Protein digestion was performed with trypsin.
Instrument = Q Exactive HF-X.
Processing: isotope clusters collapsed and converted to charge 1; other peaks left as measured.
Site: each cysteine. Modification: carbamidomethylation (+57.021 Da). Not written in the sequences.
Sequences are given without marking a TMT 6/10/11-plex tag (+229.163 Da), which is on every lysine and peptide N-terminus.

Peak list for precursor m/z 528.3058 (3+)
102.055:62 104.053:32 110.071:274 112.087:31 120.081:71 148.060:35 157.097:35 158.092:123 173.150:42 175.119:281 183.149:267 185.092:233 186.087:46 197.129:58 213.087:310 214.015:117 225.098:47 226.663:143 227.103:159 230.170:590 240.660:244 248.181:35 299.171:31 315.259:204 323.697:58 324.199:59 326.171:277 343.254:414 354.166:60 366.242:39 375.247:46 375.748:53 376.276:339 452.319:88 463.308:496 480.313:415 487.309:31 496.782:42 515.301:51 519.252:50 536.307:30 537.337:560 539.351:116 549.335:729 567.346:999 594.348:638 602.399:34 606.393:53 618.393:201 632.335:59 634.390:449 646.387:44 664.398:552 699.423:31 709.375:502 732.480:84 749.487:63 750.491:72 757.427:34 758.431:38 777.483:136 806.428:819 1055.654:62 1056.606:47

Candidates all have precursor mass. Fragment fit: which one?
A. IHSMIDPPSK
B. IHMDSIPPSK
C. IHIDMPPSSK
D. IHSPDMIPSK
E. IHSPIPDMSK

Selected: E, IHSPIPDMSK.

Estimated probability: 99%
Peak assignments:
  567.35 b3
  806.43 y5
  549.34 b3-H2O
  594.35 y3
  230.17 cleaved tag
  664.40 b4
  709.38 y4
  463.31 y2
  480.31 b2
  343.25 b1
  376.28 y1
  213.09 int. PD
  326.17 int. IPD
  110.07 H immonium
  240.66 b2++
  185.09 int. SP
  315.26 a1
  777.48 b5
  539.35 a3
  452.32 a2
  749.49 a5
  323.70 b4-H2O++
  225.10 int. HS
  646.39 b4-H2O
  157.10 int. SP-CO
  104.05 M immonium